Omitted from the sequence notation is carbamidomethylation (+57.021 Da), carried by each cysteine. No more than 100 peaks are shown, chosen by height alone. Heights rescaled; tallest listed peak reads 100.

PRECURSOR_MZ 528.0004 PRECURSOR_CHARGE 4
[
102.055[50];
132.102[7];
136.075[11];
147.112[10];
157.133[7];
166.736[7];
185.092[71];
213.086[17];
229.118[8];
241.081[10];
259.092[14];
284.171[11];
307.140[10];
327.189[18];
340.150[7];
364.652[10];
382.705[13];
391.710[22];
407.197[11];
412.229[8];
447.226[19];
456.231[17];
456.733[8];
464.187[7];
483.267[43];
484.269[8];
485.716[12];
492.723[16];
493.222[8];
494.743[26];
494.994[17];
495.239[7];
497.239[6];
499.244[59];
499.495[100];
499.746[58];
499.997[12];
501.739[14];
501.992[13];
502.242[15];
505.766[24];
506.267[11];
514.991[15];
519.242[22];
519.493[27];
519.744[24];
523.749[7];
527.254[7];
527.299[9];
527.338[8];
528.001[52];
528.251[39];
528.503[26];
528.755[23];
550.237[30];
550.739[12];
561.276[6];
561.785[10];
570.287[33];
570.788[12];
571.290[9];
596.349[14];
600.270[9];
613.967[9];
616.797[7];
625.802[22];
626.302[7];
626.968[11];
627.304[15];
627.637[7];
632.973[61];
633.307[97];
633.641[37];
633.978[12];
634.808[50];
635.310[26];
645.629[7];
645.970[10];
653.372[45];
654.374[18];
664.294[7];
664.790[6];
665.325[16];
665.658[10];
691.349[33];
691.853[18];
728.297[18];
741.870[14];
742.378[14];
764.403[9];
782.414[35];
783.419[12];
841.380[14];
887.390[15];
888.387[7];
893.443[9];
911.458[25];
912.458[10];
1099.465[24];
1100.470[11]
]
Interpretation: DPGGHYTLQ(+0.98)EVEEGLAQHK (0.99)
PTMs: deamidation on Q9 | Formula: C91H137N25O33 | Calculated mass: 2107.9811 Da | Mass error: -4.1 ppm | Explained intensity: 81% | Organism: Homo sapiens
Annotated peaks: 147.11 [y1]; 284.17 [y2]; 412.23 [y3]; 483.27 [y4]; 596.35 [y5]; 653.37 [y6]; 327.19 [y6^2+]; 782.41 [y7]; 391.71 [y7^2+]; 911.46 [y8]; 456.23 [y8^2+]; 505.77 [y9^2+]; 570.29 [y10^2+]; 634.81 [y11^2+]; 691.35 [y12^2+]; 741.87 [y13^2+]; 613.97 [y16^3+]; 632.97 [y17^3+]; 665.33 [y18^3+]; 499.24 [y18^4+]; 213.09 [b2]; 464.19 [b5]; 728.30 [b7]; 364.65 [b7^2+]; 841.38 [b8]; 485.72 [b9^2+]; 1099.47 [b10]; 550.24 [b10^2+]; 664.29 [b12^2+]; 764.40 [y7-18]; 382.71 [y7-18^2+]; 893.44 [y8-18]; 447.23 [y8-18^2+]; 561.28 [y10-18^2+]; 625.80 [y11-18^2+]; 185.09 [a2]; 523.75 [p-17^4+]; 528.00 [p^4+]; 229.12 [int EV]; 241.08 [int Q(+0.98)E-18]; 259.09 [int Q(+0.98)E]; 102.06 [Imm-E]; 136.08 [Imm-Y]; 456.73 [y8^2+ isotope]; 484.27 [y4 isotope]; 499.50 [y18^4+ isotope]; 499.75 [y18^4+ 2nd isotope]; 500.00 [y18^4+ 3rd isotope]; 506.27 [y9^2+ isotope]; 528.25 [p^4+ isotope]; 528.50 [p^4+ 2nd isotope]; 528.76 [p^4+ 3rd isotope]; 550.74 [b10^2+ isotope]; 570.79 [y10^2+ isotope]; 571.29 [y10^2+ 2nd isotope]; 626.30 [y11-18^2+ isotope]; 633.31 [y17^3+ isotope]; 633.64 [y17^3+ 2nd isotope]; 633.98 [y17^3+ 3rd isotope]; 635.31 [y11^2+ isotope]; 654.37 [y6 isotope]; 664.79 [b12^2+ isotope]; 665.66 [y18^3+ isotope]; 691.85 [y12^2+ isotope]; 742.38 [y13^2+ isotope]; 783.42 [y7 isotope]; 912.46 [y8 isotope]; 1100.47 [b10 isotope]

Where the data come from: Sample from Homo sapiens. Recorded for this sample: clinical group: histologically normal; time: adult; material: liver; extract: basic reversed-phase peptide fractionation; method: basic reversed-phase fractionation, LTQ Orbitrap Velos; fraction: 13. Proteolytic enzyme: trypsin. The fragmentation method was HCD.